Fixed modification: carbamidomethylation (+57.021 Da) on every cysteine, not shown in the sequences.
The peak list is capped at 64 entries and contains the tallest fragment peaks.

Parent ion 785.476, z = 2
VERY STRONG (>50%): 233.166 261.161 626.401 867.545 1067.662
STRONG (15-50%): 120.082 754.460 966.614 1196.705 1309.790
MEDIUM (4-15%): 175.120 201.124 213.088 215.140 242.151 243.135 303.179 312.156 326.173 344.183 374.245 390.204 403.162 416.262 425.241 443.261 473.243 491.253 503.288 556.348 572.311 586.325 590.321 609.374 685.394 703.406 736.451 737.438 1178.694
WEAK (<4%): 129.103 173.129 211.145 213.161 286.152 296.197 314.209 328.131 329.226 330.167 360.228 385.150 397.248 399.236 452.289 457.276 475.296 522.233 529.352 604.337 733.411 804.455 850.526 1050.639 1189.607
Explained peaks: 175.120 = y1, 303.179 = y2, 416.262 = y3, 529.352 = y4, 626.401 = y5, 754.460 = y6, 867.545 = y7, 966.614 = y8, 1067.662 = y9, 1196.705 = y10, 1309.790 = y11, 261.161 = b2, 374.245 = b3, 503.288 = b4, 604.337 = b5, 703.406 = b6, 286.152 = y2-NH3, 399.236 = y3-NH3, 609.374 = y5-NH3, 737.438 = y6-NH3, 850.526 = y7-NH3, 475.296 = y8-NH3++, 1050.639 = y9-NH3, 1178.694 = y10-H2O, 586.325 = b5-H2O, 685.394 = b6-H2O, 233.166 = a2, 173.129 = internal-TV-CO, 201.124 = internal-TV, 211.145 = internal-PL, 213.161 = internal-VL, 215.140 = internal-IE-CO, 242.151 = internal-LQ, 243.135 = internal-IE, 296.197 = internal-TVL-H2O, 312.156 = internal-ETV-H2O, 314.209 = internal-TVL, 326.173 = internal-IET-H2O, 330.167 = internal-ETV, 344.183 = internal-IET, 390.204 = internal-FIE, 452.289 = internal-LQPL, 491.253 = internal-FIET, 120.082 = imm(F)
Ranked matches:
- IFIETVLQPLIQR (99%)
Modifications: none; Calculated monoisotopic mass: 1568.9290 Da; Matched intensity: 89%; From protein: Dihydroorotase, mitochondrial (PYR4, O04904); Organism: Arabidopsis thaliana; Observed mass: 1568.937 Da; Stretches of unproven order: I1-F2

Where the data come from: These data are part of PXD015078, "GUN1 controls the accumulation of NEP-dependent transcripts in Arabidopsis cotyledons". Derived from Arabidopsis thaliana. The sample: strain: Col-0; genotype: wild type; material: seedlings (cotyledons); treatment: none (no lincomycin); time: 6 days after sowing; extract: soluble protein fraction. The peptides result from digestion with trypsin. Acquisition was done on Q Exactive.